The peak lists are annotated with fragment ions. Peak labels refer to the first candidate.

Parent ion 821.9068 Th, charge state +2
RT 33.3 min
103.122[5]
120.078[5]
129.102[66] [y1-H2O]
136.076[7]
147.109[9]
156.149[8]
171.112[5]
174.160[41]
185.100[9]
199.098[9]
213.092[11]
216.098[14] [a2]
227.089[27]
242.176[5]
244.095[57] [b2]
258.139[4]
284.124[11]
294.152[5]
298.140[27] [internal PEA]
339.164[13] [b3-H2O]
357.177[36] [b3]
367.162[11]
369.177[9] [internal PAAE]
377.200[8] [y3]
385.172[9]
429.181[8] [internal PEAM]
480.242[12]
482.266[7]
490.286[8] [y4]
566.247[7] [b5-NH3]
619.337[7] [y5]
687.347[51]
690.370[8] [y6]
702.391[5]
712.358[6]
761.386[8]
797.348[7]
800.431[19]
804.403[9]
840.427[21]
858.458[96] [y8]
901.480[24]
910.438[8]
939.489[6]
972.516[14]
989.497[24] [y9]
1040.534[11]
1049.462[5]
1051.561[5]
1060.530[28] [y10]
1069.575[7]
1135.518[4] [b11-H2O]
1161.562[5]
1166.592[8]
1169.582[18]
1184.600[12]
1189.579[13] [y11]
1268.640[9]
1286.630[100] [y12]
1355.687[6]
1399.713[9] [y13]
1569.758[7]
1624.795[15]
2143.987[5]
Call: QDLPEAMPAAEITEK
Estimated confidence: 99%
Other possibilities: none
Formula: C70H115N17O26S; Mass error: +4.3 ppm; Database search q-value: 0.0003; Measured neutral mass: 1641.799 Da; Residues the ladder does not order: Q1-D2, P8-A9, T13-K15

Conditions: Digestion was done with trypsin.